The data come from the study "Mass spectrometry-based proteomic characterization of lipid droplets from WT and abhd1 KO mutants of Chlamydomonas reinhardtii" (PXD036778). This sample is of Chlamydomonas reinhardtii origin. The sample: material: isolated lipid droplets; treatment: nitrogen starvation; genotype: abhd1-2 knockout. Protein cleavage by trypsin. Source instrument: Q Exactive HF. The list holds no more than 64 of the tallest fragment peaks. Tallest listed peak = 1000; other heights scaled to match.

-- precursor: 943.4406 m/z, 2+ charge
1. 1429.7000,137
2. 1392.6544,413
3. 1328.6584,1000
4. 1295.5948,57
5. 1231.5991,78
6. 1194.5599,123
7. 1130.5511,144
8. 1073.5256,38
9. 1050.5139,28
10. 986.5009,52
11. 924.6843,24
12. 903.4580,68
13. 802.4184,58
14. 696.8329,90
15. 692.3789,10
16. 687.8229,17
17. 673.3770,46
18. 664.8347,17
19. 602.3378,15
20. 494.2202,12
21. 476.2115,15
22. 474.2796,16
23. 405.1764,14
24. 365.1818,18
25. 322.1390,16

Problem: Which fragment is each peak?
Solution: 322.14 int. TGY, 474.28 y3+, 476.21 b5-H2O+, 494.22 b5+, 602.34 y4+, 664.83 y12-CH4SO++, 673.38 y5+, 687.82 y12-H2O++, 696.83 y12++, 802.42 y6+, 903.46 y7+, 986.50 y8-CH4SO+, 1050.51 y8+, 1130.55 y10-CH4SO+, 1194.56 y10+, 1231.60 y11-CH4SO+, 1295.59 y11+, 1328.66 y12-CH4SO+, 1392.65 y12+, 1429.70 y13-CH4SO+

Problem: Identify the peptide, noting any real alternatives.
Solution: ATGYTPTGSM(ox)TEAQWLR, almost certain, 99%

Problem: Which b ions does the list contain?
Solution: b5.

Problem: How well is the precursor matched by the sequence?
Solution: Theoretical m/z 943.4411; mass error -0.5 ppm.